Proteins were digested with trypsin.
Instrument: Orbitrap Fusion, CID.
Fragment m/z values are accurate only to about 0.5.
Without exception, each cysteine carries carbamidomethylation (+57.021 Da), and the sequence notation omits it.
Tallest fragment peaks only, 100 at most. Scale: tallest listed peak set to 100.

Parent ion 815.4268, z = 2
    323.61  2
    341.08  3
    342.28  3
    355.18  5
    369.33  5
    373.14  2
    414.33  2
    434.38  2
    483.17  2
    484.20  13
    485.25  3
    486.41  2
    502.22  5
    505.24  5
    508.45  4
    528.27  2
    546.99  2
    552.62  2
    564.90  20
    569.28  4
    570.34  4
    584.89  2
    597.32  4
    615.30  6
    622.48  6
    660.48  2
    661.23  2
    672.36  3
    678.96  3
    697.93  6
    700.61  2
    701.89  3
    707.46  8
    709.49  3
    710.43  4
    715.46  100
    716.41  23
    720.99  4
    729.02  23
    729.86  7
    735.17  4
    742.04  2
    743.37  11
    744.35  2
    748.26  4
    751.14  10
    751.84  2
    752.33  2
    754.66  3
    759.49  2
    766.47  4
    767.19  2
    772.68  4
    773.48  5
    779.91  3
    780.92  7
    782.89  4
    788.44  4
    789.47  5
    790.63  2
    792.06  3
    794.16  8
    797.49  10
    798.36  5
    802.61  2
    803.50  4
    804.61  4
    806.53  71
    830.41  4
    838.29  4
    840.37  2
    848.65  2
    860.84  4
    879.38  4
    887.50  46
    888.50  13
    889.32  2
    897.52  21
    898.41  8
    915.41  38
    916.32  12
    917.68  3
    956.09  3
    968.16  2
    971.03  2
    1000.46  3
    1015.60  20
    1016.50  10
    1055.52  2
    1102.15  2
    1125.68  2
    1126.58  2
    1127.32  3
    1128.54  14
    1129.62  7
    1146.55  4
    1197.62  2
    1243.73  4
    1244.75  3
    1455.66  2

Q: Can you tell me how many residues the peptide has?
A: It contains 15 residues.

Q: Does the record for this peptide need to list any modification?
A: None.

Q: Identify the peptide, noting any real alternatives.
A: ESGIDLKGDPLAMQR (99%)

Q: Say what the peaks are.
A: 434.38 y3, 505.24 y4, 715.46 y6, 830.41 y7, 887.50 y8, 1015.60 y9, 1128.54 y10, 564.90 y10 2+, 1243.73 y11, 707.46 y13 2+, 751.14 y14 2+, 502.22 b5, 615.30 b6, 743.37 b7, 915.41 b9, 1125.68 b11, 1455.66 b14, 484.20 b5-H2O, 597.32 b6-H2O, 897.52 b9-H2O, 806.53 prec-H2O 2+, 485.25 b5-H2O iso1, 716.41 y6 iso1, 744.35 b7 iso1, 888.50 y8 iso1, 916.32 b9 iso1, 1016.50 y9 iso1, 1129.62 y10 iso1, 1244.75 y11 iso1

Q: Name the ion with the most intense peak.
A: The ion observed at m/z 715.46 is y6. It represents the last 6 residues (PLAMQR), charge 1+.